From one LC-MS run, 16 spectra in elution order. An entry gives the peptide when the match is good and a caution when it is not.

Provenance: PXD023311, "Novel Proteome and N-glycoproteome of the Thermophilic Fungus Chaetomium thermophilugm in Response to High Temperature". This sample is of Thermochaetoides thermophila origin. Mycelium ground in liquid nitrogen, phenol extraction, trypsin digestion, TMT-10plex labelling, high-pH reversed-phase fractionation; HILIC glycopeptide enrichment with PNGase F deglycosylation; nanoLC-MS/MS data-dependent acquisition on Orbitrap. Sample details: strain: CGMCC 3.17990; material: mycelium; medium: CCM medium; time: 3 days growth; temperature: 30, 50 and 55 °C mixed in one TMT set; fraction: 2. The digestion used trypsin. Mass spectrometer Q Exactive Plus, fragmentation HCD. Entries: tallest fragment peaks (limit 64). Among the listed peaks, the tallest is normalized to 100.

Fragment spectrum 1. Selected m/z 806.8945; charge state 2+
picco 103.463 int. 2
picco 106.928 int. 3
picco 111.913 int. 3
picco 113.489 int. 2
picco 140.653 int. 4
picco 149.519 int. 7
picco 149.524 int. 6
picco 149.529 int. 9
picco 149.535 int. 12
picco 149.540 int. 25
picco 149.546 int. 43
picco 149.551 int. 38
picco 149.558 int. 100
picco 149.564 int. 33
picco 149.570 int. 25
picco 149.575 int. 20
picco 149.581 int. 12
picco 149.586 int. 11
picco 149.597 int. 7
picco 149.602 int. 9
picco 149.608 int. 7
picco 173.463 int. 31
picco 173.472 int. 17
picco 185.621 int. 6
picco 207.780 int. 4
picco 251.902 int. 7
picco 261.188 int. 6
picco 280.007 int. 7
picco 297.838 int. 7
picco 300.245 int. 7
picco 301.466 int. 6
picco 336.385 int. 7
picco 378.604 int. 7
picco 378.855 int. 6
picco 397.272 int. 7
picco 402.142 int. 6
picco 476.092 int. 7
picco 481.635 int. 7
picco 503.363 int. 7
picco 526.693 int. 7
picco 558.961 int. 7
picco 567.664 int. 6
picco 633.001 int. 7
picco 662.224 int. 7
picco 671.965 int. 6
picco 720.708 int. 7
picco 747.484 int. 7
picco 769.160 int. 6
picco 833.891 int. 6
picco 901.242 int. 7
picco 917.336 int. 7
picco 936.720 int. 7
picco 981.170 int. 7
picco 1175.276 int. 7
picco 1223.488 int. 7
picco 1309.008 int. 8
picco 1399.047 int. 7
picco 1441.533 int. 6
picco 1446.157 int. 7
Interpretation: no reliable match

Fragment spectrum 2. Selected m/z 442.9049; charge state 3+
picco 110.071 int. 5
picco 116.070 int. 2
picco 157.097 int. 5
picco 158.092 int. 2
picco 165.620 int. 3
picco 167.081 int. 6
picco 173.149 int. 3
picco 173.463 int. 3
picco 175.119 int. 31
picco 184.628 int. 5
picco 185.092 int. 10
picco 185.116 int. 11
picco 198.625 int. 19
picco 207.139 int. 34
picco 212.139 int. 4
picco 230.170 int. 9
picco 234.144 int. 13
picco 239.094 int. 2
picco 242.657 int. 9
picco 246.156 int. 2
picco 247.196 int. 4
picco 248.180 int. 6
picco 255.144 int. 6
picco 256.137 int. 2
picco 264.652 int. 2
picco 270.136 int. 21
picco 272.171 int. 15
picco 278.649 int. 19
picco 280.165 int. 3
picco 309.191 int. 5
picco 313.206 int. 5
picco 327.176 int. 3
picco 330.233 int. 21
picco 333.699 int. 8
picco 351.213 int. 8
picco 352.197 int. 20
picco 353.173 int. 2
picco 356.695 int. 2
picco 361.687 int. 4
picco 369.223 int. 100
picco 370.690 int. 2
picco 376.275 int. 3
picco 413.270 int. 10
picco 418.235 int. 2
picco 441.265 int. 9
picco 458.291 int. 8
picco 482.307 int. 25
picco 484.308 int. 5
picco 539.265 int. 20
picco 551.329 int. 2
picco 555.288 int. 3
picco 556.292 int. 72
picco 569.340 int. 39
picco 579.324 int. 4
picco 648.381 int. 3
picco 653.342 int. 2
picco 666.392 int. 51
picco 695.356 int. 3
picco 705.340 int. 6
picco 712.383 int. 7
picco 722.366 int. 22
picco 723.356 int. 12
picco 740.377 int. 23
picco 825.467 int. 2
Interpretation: not identified

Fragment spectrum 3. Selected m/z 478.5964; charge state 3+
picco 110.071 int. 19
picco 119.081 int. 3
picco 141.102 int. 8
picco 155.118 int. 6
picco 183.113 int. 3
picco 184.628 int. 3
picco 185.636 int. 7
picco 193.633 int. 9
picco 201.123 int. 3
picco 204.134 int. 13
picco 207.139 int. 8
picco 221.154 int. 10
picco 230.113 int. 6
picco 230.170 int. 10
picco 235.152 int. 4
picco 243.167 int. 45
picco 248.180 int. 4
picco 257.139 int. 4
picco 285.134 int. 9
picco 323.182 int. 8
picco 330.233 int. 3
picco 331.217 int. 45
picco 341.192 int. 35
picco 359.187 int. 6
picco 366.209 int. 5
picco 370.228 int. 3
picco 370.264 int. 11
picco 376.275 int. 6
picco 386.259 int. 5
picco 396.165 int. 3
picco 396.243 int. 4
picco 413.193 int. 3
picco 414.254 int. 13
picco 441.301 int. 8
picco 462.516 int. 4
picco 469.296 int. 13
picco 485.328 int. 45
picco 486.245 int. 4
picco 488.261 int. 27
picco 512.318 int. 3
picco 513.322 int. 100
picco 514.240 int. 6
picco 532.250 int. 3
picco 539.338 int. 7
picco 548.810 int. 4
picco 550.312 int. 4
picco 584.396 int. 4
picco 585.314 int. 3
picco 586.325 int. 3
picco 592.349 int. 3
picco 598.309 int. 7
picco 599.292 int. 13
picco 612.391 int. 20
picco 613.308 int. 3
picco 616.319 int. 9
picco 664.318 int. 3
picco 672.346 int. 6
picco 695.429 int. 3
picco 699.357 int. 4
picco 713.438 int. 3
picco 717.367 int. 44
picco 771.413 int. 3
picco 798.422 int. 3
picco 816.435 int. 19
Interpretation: no reliable match

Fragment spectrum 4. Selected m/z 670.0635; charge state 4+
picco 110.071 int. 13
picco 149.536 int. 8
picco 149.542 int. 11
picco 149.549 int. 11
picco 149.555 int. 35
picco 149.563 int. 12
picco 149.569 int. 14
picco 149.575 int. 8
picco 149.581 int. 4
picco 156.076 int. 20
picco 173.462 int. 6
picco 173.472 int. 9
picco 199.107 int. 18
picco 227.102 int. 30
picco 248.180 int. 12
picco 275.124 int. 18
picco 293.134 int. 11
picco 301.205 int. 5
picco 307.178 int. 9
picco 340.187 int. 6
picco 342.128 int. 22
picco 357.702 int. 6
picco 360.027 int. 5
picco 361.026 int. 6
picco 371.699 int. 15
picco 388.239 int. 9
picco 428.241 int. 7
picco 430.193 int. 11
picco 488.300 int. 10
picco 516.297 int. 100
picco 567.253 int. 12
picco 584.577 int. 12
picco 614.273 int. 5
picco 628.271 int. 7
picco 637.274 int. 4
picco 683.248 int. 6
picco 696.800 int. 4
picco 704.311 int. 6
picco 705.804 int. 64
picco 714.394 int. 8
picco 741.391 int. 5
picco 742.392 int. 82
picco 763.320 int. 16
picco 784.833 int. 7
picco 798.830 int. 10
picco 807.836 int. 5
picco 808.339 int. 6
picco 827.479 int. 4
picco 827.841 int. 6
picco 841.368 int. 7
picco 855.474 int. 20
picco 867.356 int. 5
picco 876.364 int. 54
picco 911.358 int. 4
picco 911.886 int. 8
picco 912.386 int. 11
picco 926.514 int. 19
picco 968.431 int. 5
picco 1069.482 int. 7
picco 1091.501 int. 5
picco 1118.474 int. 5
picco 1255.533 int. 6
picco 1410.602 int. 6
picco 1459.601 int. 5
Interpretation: no reliable match

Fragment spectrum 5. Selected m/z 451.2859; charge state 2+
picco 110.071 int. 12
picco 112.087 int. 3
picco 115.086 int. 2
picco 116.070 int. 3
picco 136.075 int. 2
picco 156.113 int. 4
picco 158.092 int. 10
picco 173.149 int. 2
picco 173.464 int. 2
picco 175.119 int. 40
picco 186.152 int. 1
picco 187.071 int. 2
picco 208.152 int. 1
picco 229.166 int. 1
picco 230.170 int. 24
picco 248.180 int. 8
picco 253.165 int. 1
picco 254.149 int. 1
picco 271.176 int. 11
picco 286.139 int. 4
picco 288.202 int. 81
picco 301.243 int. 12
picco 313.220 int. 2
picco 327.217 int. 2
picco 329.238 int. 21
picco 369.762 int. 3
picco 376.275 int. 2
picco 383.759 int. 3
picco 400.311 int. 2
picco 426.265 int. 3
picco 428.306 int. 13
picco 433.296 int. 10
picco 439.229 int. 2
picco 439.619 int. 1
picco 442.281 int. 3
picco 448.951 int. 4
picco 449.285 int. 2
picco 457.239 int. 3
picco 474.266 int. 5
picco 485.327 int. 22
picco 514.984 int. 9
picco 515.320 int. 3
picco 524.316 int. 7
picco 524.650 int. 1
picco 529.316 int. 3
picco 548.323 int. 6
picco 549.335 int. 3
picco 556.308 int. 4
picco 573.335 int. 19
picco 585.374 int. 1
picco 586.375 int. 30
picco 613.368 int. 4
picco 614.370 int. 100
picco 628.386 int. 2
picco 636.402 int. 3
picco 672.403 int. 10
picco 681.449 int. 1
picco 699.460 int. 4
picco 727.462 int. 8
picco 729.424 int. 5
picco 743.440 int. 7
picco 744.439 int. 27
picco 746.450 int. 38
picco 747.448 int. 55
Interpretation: not identified

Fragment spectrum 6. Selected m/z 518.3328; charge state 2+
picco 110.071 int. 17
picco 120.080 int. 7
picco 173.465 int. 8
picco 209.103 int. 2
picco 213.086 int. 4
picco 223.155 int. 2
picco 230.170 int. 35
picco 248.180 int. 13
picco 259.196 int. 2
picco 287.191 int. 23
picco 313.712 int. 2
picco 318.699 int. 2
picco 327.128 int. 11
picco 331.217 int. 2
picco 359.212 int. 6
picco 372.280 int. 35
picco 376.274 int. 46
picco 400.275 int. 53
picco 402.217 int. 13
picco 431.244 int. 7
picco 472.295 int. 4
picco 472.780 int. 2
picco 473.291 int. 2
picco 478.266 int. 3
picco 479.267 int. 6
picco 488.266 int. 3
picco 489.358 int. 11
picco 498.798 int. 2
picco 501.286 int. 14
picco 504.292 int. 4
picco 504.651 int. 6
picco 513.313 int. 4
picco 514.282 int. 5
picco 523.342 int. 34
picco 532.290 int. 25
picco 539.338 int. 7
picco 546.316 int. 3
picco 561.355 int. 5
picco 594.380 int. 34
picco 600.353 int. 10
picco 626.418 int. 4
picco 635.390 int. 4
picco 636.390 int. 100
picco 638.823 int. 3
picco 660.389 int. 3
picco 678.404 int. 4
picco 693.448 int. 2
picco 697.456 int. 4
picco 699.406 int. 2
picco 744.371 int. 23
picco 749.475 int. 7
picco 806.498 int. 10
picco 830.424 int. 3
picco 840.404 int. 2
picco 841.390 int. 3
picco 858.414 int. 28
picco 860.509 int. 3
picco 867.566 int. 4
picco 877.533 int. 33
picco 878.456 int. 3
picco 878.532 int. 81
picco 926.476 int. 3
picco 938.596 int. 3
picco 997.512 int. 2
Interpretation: unknown
Some peaks fit a peptide that may have been co-isolated: (+229.16)-GDVVPNDAHAAVAHLK(+229.16), charge 4, m/z 518.80; its peaks: 376.27 is y1+, 402.22 is b2+, 489.36 is y2+, 501.29 is b3+, 600.35 is b4+, 626.42 is y3+, 697.46 is y4+, 867.57 is y6+, 926.48 is b7+, 938.60 is y7+, 997.51 is b8+

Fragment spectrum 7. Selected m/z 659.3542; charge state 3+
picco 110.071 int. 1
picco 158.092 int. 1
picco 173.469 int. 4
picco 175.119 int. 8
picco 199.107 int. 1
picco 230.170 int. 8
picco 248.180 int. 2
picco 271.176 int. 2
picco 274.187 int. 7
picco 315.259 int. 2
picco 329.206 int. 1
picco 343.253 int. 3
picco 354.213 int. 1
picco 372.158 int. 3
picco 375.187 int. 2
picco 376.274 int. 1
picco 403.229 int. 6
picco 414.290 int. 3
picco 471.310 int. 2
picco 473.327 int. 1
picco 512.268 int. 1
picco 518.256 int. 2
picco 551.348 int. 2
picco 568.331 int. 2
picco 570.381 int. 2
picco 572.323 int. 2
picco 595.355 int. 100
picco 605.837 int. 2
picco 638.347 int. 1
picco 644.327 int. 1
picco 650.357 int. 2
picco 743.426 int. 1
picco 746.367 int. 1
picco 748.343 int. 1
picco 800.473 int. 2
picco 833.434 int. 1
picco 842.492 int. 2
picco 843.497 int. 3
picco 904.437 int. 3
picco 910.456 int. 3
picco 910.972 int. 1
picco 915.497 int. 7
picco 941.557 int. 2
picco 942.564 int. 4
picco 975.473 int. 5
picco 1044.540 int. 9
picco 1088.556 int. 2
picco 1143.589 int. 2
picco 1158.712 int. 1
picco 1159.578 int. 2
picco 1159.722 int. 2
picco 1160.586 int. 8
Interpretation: unassigned
Some peaks fit a peptide that may have been co-isolated: (+229.16)-LAGVTEDEVR, charge 2, m/z 659.36; its peaks: 175.12 is y1+, 274.19 is y2+, 403.23 is y3+, 414.29 is b2+, 471.31 is b3+, 518.26 is y4+, 570.38 is b4+, 748.34 is y6+, 800.47 is b6+, 904.44 is y8+, 915.50 is b7+, 975.47 is y9+, 1044.54 is b8+

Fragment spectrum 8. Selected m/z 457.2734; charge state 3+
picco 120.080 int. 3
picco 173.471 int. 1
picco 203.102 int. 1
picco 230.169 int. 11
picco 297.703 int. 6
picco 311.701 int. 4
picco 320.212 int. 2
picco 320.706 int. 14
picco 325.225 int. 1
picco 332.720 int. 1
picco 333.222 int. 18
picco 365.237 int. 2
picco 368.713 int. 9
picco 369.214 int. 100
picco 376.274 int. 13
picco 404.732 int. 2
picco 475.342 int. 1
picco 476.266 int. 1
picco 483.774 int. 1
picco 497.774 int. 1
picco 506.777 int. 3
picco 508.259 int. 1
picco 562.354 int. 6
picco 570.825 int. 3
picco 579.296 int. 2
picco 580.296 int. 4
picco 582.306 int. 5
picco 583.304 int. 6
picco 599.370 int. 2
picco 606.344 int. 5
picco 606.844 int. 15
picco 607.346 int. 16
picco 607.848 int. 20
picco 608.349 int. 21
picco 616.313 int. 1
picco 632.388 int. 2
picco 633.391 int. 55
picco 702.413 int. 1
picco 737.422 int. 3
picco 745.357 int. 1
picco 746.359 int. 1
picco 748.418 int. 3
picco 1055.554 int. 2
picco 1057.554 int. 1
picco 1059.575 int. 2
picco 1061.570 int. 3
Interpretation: unassigned

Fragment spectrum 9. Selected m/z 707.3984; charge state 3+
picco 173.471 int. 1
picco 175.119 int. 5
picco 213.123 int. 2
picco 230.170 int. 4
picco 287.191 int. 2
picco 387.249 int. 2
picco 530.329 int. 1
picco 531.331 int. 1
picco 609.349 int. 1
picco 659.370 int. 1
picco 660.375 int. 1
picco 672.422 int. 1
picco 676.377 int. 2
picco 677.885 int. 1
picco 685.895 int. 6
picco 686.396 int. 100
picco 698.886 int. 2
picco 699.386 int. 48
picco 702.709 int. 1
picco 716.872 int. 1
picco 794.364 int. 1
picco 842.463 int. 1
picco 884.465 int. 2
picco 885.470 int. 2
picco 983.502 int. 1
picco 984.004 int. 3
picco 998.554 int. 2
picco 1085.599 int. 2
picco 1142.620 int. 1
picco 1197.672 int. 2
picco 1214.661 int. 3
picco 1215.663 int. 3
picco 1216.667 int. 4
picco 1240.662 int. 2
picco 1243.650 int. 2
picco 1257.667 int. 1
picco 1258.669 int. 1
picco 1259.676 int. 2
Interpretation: unidentified

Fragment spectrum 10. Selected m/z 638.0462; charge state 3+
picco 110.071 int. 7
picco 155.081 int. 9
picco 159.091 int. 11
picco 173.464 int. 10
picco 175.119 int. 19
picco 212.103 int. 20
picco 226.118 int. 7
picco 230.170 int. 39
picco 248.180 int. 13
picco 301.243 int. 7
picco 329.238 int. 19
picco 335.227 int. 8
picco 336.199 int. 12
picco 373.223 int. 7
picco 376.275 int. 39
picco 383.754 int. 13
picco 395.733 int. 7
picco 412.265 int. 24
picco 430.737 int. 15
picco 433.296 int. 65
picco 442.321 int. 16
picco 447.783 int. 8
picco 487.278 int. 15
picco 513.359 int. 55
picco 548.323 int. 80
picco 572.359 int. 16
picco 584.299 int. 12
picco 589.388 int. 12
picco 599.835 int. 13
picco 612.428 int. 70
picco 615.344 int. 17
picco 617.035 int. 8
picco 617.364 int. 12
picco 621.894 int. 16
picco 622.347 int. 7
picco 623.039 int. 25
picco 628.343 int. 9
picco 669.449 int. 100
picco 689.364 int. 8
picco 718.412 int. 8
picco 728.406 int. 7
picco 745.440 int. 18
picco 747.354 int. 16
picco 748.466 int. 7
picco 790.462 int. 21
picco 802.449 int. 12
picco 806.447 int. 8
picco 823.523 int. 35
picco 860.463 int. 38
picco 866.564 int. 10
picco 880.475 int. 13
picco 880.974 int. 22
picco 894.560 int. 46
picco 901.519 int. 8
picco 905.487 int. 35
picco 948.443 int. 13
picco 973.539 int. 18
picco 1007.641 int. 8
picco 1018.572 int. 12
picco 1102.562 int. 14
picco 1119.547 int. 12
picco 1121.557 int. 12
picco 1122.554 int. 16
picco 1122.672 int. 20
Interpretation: no peptide assigned

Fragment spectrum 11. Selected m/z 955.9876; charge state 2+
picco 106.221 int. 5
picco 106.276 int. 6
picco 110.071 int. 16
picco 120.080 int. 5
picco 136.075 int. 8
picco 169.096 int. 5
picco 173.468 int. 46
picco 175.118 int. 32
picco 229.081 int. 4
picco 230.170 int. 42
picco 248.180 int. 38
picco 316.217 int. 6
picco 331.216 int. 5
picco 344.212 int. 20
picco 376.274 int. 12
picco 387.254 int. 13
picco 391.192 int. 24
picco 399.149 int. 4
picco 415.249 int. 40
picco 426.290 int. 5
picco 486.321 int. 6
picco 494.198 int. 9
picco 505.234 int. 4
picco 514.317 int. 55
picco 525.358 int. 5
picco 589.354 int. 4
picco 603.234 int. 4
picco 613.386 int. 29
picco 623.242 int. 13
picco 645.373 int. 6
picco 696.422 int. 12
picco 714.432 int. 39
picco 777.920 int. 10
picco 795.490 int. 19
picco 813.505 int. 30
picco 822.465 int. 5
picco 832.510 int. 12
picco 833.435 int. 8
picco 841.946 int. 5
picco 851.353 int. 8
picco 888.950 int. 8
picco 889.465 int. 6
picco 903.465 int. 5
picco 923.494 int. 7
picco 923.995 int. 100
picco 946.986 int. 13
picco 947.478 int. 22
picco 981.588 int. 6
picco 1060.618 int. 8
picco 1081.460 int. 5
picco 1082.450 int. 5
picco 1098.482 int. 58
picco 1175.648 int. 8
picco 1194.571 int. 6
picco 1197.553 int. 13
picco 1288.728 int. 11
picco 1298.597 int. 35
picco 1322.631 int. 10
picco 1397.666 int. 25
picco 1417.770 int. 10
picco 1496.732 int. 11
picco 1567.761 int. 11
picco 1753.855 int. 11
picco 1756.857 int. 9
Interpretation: (+229.16)-GSERGGHSPYGAGHRR via the M+1 peak, 15%; (+229.16)-M(+15.99)LVQFNEIASQETR, 10%
The fragments do not clearly separate these candidates.
Fragment matches (best match): 110.07 is imm(H), 136.08 is imm(Y), 175.12 is y1+, 230.17 is tag ion, 331.22 is y2+, 946.99 is precursor-NH3++, 1194.57 is y11+

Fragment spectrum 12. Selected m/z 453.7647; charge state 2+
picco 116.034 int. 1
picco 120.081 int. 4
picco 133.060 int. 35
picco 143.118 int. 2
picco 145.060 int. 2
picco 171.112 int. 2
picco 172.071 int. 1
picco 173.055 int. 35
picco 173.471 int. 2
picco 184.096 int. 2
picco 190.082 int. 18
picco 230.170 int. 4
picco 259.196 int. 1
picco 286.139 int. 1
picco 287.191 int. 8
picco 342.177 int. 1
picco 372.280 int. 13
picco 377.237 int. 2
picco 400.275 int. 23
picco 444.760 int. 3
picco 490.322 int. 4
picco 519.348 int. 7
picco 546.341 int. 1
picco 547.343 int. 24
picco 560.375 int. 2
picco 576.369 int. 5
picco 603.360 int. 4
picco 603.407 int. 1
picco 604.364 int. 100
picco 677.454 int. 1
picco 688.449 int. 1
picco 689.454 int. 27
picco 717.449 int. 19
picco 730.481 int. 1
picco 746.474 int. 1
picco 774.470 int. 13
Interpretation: (+229.16)-GLFGLGN, 90%
PTMs: a TMT 6/10/11-plex tag on the N-terminus
Chemical formula: C39[13C]4H68N9[15N]O11
Calculated monoisotopic mass: 905.5174 Da
Precursor mass error: -2.8 ppm
Bond coverage: 6 of 6
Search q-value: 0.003
Fragment matches: 116.03 is y1-NH3+, 120.08 is imm(F), 133.06 is y1+, 143.12 is internal-GL-CO, 171.11 is internal-GL, 172.07 is y2-H2O+, 173.06 is y2-NH3+, 190.08 is y2+, 230.17 is tag ion, 259.20 is a1+, 286.14 is y3-NH3+, 287.19 is b1+, 342.18 is y4-H2O+, 372.28 is a2+, 400.28 is b2+, 444.76 is precursor-H2O++, 519.35 is a3+, 547.34 is b3+, 576.37 is a4+, 604.36 is b4+, 689.45 is a5+, 717.45 is b5+, 746.47 is a6+, 774.47 is b6+

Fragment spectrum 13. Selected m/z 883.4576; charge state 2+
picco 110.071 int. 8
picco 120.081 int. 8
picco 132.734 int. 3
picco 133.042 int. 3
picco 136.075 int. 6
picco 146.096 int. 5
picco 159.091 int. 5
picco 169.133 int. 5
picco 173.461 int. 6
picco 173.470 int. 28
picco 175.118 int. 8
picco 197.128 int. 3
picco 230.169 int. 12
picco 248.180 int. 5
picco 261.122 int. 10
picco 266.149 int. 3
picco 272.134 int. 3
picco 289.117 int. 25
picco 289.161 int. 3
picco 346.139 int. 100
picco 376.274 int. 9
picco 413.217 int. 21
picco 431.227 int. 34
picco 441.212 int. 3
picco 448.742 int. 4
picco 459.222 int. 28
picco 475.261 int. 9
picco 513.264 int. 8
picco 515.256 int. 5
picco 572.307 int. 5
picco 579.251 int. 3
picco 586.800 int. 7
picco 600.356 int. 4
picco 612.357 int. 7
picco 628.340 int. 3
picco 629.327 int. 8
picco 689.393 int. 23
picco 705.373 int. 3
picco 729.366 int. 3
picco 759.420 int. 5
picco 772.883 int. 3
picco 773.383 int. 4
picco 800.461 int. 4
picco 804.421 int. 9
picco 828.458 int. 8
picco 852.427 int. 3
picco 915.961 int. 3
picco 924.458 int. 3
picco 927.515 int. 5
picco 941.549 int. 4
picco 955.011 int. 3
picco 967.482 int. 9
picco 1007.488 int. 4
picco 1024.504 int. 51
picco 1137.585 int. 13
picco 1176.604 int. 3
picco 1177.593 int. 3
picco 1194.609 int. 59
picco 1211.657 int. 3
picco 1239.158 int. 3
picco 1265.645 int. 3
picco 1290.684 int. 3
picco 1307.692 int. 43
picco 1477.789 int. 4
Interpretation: no confident match

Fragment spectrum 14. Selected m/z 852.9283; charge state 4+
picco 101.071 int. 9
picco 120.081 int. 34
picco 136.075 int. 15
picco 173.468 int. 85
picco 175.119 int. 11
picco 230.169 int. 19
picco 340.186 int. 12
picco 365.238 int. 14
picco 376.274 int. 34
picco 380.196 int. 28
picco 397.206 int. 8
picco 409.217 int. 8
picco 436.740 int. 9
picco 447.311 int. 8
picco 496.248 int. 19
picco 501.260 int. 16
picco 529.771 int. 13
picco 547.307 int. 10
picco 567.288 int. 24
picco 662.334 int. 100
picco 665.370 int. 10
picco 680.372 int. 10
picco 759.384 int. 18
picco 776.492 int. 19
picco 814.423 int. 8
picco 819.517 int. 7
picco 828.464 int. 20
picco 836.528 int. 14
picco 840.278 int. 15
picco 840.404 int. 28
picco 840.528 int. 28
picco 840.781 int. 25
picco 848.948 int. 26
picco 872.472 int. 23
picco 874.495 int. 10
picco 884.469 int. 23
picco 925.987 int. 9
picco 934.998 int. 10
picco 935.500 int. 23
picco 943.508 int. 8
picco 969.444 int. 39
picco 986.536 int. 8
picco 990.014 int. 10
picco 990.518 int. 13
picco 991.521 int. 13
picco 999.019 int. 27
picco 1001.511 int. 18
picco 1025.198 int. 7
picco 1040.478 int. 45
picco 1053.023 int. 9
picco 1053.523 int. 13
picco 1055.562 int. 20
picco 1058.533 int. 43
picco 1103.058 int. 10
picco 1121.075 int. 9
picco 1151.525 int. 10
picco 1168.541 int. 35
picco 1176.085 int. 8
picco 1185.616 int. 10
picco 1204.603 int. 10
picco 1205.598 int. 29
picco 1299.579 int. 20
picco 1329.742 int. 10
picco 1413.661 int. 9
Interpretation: not identified

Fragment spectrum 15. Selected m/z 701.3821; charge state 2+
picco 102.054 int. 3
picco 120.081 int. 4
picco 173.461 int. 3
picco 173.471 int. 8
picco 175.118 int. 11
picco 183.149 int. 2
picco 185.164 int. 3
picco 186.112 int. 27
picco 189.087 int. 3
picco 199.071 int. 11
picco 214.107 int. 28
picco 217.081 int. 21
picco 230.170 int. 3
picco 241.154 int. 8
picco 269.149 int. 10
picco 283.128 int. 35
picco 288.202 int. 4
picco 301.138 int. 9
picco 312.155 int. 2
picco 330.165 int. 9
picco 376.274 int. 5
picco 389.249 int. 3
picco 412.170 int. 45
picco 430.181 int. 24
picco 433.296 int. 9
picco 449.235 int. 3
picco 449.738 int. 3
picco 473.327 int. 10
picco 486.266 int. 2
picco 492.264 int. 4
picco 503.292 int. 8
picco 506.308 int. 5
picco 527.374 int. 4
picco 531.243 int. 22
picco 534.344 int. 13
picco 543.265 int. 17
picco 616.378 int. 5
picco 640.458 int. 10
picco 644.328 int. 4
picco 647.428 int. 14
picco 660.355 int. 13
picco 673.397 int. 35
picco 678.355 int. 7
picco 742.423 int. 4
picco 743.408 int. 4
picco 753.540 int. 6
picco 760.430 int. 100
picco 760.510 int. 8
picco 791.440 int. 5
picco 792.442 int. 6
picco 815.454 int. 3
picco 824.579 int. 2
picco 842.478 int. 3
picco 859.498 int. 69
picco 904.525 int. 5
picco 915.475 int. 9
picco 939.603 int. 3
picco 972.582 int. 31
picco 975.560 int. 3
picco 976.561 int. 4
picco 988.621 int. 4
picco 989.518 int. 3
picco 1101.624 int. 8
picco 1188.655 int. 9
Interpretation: no peptide assigned

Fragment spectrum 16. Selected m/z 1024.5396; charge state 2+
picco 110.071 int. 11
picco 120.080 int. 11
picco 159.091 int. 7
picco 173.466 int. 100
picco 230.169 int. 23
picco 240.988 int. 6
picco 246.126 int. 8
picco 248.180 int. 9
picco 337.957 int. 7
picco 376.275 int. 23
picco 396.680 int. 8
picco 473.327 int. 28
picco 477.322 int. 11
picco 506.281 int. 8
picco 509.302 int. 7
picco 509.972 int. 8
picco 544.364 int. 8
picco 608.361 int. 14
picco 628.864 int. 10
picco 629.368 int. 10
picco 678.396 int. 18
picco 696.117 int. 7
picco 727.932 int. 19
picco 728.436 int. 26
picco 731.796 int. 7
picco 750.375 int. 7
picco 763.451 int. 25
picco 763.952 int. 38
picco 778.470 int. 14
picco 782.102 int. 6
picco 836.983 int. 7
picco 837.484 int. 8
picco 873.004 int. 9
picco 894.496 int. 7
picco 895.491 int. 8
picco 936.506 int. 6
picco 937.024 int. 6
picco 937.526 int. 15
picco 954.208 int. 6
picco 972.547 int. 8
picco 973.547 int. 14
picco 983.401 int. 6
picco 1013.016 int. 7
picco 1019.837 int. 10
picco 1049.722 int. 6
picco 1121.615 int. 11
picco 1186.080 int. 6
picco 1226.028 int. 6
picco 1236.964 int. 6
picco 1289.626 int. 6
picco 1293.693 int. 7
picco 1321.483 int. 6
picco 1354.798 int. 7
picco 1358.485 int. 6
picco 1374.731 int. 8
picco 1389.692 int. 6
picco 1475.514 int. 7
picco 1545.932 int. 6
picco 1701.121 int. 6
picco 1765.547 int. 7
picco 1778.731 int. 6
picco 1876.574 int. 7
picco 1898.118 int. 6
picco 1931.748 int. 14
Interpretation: unidentified